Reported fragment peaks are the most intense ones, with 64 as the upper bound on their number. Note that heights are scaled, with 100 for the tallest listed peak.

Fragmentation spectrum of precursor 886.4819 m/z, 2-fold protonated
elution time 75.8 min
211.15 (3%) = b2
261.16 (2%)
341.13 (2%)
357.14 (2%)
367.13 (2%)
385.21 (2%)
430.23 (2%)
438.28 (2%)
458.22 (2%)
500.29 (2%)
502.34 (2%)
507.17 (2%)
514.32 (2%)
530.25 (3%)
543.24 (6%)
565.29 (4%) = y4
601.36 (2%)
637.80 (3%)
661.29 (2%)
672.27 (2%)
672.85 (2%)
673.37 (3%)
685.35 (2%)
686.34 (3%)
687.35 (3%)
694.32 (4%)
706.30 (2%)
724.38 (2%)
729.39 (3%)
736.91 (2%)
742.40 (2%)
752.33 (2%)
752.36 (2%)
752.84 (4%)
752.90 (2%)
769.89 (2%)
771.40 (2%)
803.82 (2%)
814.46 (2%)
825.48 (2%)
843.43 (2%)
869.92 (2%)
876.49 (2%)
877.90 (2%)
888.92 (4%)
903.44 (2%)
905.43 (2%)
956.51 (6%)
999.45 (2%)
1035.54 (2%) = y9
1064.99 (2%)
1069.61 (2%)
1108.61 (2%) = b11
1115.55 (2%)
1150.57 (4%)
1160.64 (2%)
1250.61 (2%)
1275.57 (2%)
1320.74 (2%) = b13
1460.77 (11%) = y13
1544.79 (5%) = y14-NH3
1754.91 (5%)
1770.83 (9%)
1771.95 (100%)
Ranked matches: {"IPTPLNTSGVQVIC[Propionamide]MK": "fairly high, 90%"}
Modified residues: propionamide on C14
Molecular formula: C77H134N20O23S2
Theoretical neutral mass: 1770.9372 Da
Precursor error: +6.8 ppm
Protein's organism: Homo sapiens
Order not shown by the fragments: I1-P2, P4-T7, S8-Q11, C14-K16

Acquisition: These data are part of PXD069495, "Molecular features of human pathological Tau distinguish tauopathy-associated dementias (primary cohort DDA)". The sample analysed here came from Homo sapiens. Sample conditions: material: cerebral cortex; clinical group: Alzheimer disease; extract: sarkosyl-insoluble fraction. Peptides were generated by digestion with trypsin. The measurements were made on timsTOF Pro.